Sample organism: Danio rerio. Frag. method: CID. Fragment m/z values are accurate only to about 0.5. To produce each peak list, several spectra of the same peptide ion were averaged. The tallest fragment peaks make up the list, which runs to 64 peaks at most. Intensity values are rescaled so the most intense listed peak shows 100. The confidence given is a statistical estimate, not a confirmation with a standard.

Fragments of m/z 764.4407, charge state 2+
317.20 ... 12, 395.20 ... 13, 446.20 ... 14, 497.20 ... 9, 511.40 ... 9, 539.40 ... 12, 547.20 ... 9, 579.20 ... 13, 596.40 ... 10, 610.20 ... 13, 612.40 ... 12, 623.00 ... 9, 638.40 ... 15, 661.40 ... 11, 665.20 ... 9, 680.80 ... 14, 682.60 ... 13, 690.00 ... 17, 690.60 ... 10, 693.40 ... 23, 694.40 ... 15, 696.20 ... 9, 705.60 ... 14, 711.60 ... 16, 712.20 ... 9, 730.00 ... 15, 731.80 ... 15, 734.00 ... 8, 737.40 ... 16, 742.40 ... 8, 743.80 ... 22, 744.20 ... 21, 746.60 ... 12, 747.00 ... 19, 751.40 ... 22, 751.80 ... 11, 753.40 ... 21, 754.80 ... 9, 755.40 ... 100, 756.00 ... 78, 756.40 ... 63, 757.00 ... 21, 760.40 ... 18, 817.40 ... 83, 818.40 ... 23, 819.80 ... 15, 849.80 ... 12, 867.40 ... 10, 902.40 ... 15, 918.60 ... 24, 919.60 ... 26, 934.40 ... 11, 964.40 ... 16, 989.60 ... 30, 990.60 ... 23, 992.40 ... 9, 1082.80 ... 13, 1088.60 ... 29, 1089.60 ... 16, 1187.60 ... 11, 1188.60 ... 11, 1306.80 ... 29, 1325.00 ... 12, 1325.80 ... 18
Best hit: AIGVVVATGVNTEIGK (near certain)
Theoretical neutral mass: 1526.8668 Da | Bond coverage: 10 of 15 | Residues whose order the peaks leave open: A1-V4, I14-K16
Ion assignments: 317.20: y3 | 446.20: y4 | 547.20: y5 | 661.40: y6 | 760.40: y7 | 817.40: y8 | 918.60: y9 | 989.60: y10 | 1088.60: y11 | 1187.60: y12 | 539.40: b6 | 711.60: b8 | 867.40: b10 | 1082.80: b12 | 742.40: y7-H2O | 1325.80: y14-H2O | 693.40: b8-H2O | 1306.80: b14-H2O | 511.40: a6 | 755.40: parent-H2O^2+ | 818.40: y8 M+1 | 990.60: y10 M+1 | 1089.60: y11 M+1 | 1188.60: y12 M+1